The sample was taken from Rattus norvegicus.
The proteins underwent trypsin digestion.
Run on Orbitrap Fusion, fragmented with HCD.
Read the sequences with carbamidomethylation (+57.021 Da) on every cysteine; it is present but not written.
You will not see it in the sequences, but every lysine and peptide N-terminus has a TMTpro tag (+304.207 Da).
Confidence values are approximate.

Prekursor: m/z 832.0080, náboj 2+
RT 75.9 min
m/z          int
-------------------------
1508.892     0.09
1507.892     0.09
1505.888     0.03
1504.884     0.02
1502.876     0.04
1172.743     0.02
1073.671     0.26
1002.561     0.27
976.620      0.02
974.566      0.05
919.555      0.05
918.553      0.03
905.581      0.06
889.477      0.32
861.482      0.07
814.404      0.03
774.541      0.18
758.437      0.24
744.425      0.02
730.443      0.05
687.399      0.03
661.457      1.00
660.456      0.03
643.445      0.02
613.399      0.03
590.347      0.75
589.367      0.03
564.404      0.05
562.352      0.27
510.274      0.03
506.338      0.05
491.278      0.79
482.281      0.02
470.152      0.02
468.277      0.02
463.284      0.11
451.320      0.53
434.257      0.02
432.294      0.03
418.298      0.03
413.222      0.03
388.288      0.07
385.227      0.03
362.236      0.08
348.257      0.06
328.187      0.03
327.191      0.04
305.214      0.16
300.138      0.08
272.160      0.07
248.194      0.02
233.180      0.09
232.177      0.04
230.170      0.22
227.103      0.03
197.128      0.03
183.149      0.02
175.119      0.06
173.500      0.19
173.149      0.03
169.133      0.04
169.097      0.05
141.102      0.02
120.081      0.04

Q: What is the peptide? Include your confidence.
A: GEVPAMLPLK (confidence 0.99)

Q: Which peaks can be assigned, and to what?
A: y3 661.46; b2 491.28; b3 590.35; y1 451.32; b6 889.48; a3 562.35; b7 1002.56; y7 1073.67; b5 758.44; y4 774.54; intact tag 305.21; a2 463.28; b1 362.24; internal PAM 300.14; a6 861.48; y5 905.58; internal PA 169.10; y2 564.40; a5 730.44; a7 974.57; internal VP-CO 169.13; internal PAMLP 510.27; internal PAML 413.22; b4 687.40; internal VP 197.13; y6 976.62; internal PA-CO 141.10; y8 1172.74; y3-H2O 643.45

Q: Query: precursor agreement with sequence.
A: Using the theoretical m/z of 832.0090, one obtains an error of -1.3 ppm.

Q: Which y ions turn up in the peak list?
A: y1, y2, y3, y4, y5, y6, y7 and y8.

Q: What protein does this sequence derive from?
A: Transmembrane protein 223 (Tmem223, D4AC93), residues 158 to 167.

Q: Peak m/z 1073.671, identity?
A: m/z 1073.671, ion y7, the last 7 residues (PAMLPLK), charge 1+.